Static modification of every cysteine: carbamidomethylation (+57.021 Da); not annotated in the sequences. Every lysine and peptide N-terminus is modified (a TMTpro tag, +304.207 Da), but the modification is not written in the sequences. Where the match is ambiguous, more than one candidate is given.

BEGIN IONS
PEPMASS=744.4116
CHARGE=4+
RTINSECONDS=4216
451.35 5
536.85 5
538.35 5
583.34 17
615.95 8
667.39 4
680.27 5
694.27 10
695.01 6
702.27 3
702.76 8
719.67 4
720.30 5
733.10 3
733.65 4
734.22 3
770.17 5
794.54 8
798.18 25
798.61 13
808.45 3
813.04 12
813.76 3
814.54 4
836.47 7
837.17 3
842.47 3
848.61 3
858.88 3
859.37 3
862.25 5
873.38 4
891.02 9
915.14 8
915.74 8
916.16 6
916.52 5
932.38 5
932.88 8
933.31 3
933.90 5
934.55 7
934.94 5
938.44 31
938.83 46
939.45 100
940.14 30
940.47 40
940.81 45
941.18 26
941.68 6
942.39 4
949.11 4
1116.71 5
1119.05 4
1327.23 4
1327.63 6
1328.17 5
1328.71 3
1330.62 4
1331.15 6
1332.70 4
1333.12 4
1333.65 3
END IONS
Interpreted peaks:
938.83 → b10(2+)
798.18 → y12(3+)
583.34 → b2
694.27 → b6(2+)
794.54 → y8(2+)
538.35 → y2
451.35 → y1
667.39 → y3
808.45 → b8(2+)
Proposed peptides:
- YDGKWEVEEMKESK (firm, 99%)
Mods: only the fixed ones
Error: -3.1 ppm
Share of listed intensity explained: 19%
Bonds covered: 7 of 13
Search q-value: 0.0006
Source protein: Calnexin (CANX, P27824)
Position in protein: 100-113
Taxon: Homo sapiens
Observed mass: 2973.617 Da
Residues whose order the peaks leave open: Y1-D2, G3-E6, V7-E8, E9-M10

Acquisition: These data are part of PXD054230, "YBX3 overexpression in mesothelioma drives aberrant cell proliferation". Source organism: Homo sapiens. Sample conditions: material: cultured cells; mixed conditions: mesothelioma patient-derived cell lines 7T, 8T, 13T and healthy primary control cells. The enzyme used for digestion was trypsin. Mass spectrometer Orbitrap Fusion Lumos, fragmentation CID. Fragment m/z values are accurate only to about 0.5.